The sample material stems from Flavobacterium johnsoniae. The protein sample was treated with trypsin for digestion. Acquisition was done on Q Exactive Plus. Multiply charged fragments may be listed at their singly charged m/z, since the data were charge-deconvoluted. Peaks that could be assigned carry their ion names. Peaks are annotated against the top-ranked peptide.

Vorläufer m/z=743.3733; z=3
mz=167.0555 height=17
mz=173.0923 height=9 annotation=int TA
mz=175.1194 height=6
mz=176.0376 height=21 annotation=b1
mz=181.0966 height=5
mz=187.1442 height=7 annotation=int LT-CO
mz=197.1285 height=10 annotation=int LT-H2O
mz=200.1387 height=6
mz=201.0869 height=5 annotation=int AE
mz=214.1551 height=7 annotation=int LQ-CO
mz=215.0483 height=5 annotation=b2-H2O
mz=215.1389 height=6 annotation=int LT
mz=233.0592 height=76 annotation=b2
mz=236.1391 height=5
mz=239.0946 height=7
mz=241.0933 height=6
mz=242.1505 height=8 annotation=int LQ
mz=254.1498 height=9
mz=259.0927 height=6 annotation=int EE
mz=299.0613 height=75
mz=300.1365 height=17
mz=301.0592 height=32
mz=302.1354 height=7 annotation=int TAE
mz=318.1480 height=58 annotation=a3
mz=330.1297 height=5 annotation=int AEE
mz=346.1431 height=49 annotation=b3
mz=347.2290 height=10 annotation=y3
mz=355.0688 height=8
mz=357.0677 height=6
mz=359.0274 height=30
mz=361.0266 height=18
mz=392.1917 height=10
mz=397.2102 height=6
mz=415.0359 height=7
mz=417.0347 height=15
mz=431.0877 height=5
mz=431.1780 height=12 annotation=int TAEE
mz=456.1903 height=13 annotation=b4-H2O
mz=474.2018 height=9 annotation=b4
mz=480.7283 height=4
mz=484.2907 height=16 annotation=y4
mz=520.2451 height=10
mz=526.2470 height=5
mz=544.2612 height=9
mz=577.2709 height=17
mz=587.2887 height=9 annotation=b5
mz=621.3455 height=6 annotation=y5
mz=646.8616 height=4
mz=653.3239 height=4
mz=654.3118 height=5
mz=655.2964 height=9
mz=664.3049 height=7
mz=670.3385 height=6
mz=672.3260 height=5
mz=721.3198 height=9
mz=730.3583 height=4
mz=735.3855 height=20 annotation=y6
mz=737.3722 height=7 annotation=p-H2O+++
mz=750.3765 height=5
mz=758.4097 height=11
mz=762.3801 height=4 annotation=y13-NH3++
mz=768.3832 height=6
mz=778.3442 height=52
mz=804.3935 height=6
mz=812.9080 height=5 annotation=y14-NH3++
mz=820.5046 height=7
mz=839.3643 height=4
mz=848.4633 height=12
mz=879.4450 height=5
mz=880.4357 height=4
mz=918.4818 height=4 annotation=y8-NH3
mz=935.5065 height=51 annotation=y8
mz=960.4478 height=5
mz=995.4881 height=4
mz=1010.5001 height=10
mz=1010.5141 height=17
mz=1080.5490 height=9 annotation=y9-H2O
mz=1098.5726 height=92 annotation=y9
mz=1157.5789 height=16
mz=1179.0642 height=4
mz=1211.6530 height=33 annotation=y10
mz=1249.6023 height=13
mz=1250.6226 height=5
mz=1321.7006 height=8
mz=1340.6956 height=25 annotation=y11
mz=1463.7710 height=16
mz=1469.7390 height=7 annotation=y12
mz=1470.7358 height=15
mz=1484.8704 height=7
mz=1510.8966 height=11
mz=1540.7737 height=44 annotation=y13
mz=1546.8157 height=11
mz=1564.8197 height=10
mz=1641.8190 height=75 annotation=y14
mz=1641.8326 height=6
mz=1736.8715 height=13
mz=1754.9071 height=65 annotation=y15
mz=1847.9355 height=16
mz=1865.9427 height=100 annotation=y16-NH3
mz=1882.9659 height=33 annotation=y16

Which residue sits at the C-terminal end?
K (lysine).

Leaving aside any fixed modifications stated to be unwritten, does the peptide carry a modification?
Yes, list formylation on the N-terminus and oxidation on M1.

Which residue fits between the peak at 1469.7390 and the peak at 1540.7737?
A gap of 71.0347 fits alanine (A), residue mass 71.0371.

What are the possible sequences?
[+27.9949]-M[+15.9949]GLQLTAEEIYSINHHSLK
Match probability: 90%
Lower-ranked matches: none in contention

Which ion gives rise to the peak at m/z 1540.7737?
The ion y13 accounts for m/z 1540.7737: the last 13 residues (AEEIYSINHHSLK), charge 1+.

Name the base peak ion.
That peak, m/z 1865.9427, is y16-NH3: the last 16 residues (QLTAEEIYSINHHSLK), charge 1+ after loss of ammonia.

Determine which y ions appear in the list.
y3, y4, y5, y6, y8, y9, y10, y11, y12, y13, y14, y15 and y16.

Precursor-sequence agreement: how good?
The mass error is +1.7 ppm, as the calculated m/z is 743.3720.